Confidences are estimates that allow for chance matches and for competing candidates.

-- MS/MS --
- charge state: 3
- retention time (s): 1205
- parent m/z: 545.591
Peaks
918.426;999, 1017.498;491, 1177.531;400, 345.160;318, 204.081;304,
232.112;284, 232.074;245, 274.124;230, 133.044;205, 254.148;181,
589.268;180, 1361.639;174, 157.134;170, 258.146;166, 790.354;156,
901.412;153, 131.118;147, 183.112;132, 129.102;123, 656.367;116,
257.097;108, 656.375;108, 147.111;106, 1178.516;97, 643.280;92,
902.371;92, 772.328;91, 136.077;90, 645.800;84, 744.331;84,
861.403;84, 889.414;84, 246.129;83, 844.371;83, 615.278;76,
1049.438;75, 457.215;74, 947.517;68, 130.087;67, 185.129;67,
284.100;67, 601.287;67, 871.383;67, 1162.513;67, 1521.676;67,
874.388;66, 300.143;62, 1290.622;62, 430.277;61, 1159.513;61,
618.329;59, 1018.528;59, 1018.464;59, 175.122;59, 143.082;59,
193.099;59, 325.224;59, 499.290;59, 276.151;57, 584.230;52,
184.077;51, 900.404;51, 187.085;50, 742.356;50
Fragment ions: 147.111 [y1]; 276.151 [y2]; 618.329 [y5]; 861.403 [y7]; 918.426 [y8]; 1017.498 [y9]; 1177.531 [y10]; 589.268 [y10²⁺]; 1290.622 [y11]; 645.800 [y11²⁺]; 1361.639 [y12]; 1521.676 [y13]; 274.124 [b2]; 345.160 [b3]; 129.102 [y1-H2O]; 130.087 [y1-NH3]; 258.146 [y2-H2O]; 601.287 [y5-NH3]; 844.371 [y7-NH3]; 900.404 [y8-H2O]; 901.412 [y8-NH3]; 1159.513 [y10-H2O]; 871.383 [b8-NH3]; 246.129 [a2]; 157.134 [int. AL-CO]; 185.129 [int. AL]; 204.081 [int. C[Carbamidomethyl]A-CO]; 232.074 [int. C[Carbamidomethyl]A]; 457.215 [int. GNER]; 133.044 [immonium C(cam)]
Possible peptides: {"LC[Carbamidomethyl]ALC[Carbamidomethyl]VGNERGEEK": "99%"}
PTMs: carbamidomethylation on C2 and carbamidomethylation on C5
Formula: C65H111N21O24S2
Intensity explained: 64%
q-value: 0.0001
Protein match: Lactotransferrin (LTF, G1TFW8)
Order not shown by the fragments: N8-E9, R10-E12

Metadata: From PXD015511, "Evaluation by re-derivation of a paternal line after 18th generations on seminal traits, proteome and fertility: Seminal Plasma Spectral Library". Taxonomy: Oryctolagus cuniculus. Pooled seminal plasma was resolved by 1D SDS-PAGE into 5 slices, in-gel trypsin digested, and analysed by nano-LC (C18, 30 min gradient) on a TripleTOF 5600 in data-dependent acquisition for a spectral library. The proteins had been digested by trypsin. These spectra were measured on TripleTOF 5600.